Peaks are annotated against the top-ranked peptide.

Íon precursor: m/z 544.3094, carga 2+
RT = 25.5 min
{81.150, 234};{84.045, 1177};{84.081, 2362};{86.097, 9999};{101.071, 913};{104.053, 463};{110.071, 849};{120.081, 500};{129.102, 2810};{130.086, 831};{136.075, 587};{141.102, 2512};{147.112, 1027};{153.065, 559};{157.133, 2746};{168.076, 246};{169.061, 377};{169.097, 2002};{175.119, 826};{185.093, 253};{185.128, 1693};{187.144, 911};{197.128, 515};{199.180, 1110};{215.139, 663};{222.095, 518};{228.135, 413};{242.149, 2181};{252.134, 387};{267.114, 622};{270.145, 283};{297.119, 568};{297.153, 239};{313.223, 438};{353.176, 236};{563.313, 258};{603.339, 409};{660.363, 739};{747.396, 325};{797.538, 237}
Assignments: Imm-L/I = 86.097; a2 = 157.133; y1 = 175.119; int(SP) = 185.093; b2 = 185.128; int(AGV) = 228.135; b3 = 242.149; y5 = 563.313; y6 = 660.363; y7 = 747.396
Interpretation: IAGVSPTTVSR
Assignment confidence: very high, 99%
Other candidates: none found
Mods: none | Theoretical neutral mass: 1086.6033 Da | Share of listed intensity explained: 44% | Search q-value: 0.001 | Precursor neutral mass: 1086.604 Da

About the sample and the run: The analysed material came from Priestia megaterium NBRC 15308 = ATCC 14581. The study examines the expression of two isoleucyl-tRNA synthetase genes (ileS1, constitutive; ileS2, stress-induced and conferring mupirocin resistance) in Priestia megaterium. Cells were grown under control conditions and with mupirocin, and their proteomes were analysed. Sample conditions: strain: NBRC 15308 (ATCC 14581). Cleaved with trypsin. Acquired on Q Exactive.